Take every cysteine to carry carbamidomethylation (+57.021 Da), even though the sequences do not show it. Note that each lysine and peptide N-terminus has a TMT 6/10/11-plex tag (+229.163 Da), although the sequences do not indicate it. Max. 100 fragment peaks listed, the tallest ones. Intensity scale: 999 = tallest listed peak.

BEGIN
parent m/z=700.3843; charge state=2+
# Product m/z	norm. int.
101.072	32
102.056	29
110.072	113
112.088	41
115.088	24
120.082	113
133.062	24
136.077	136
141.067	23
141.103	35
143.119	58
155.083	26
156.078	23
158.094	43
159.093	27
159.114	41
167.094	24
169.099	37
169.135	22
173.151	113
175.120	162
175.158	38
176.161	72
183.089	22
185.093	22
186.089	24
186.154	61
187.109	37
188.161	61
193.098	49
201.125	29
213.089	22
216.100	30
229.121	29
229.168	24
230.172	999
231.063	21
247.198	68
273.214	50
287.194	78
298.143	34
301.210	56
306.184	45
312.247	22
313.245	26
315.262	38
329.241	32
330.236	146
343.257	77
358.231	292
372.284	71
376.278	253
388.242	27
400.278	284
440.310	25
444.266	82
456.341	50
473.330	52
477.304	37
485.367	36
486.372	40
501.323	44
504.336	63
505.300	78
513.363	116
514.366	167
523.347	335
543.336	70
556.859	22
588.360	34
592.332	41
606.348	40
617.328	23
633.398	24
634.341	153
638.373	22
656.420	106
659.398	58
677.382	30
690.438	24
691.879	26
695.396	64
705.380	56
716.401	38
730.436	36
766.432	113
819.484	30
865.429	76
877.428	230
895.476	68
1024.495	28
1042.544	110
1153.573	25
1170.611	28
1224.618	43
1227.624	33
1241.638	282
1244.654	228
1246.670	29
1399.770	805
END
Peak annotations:
- 101.072: Imm-Q
- 120.082: Imm-F
- 230.172: cleaved tag
- 330.236: a1
- 358.231: b1
- 376.278: y1
- 477.304: a2
- 505.300: b2
- 523.347: y2
- 606.348: a3
- 634.341: b3
- 638.373: y3
- 677.382: y4-H2O
- 691.879: prec-NH3++
- 695.396: y4
- 705.380: b4
- 766.432: y5
- 877.428: b6
- 895.476: y6
- 1024.495: b7
- 1042.544: y7
- 1399.770: prec
Shortlist:
1) QFQ(deam)AGDFK: 99%
PTMs: deamidation on Q3
Elemental formula: C59[13C]8H100N12[15N]2O18
Precursor mass error: -0.6 ppm
Explained intensity: 48%
Bonds covered: 7 of 7
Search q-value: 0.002
Protein: Cell division coordinator CpoB (cpoB, Q0K7W7)
Order not fixed by the main ion series: none

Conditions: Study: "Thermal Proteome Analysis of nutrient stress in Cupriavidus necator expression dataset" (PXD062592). The sample was prepared from Cupriavidus necator H16. Experimental condition: strain: H16; material: cells. Protease for the digest: trypsin. For these measurements the instrument was Q Exactive. Where isotope peaks gave a fragment's charge, it was converted to its singly charged m/z.